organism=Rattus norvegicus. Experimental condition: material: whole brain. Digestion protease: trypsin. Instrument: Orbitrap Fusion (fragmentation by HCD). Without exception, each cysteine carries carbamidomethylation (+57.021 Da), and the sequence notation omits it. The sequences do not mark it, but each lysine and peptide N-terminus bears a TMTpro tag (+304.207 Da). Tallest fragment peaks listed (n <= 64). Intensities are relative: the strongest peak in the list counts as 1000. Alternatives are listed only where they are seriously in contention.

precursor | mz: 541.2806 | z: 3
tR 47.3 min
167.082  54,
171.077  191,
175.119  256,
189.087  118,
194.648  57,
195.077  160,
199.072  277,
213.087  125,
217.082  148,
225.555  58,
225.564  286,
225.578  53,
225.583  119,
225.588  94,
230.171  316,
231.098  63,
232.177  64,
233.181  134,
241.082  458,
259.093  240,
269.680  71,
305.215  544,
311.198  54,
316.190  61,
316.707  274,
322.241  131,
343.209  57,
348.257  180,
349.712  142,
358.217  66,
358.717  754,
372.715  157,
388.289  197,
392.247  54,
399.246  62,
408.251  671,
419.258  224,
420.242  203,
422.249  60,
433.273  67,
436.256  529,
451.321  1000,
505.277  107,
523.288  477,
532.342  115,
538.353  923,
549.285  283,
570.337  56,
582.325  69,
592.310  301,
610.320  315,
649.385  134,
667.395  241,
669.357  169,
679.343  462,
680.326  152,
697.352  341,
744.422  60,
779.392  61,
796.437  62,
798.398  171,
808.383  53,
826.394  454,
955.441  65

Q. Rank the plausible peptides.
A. MSSSEEESK
Confidence: almost certain
Other possibilities: none found

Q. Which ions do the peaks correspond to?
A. 451.321 is y1; 538.353 is y2; 269.680 is y2^2; 667.395 is y3; 796.437 is y4; 436.256 is b1; 523.288 is b2; 610.320 is b3; 697.352 is b4; 826.394 is b5; 955.441 is b6; 649.385 is y3-H2O; 505.277 is b2-H2O; 592.310 is b3-H2O; 679.343 is b4-H2O; 808.383 is b5-H2O; 582.325 is a3; 669.357 is a4; 798.398 is a5; 189.087 is internal SE-CO; 199.072 is internal SE-H2O; 217.082 is internal SE; 231.098 is internal EE-CO; 241.082 is internal EE-H2O; 259.093 is internal EE; 305.215 is intact tag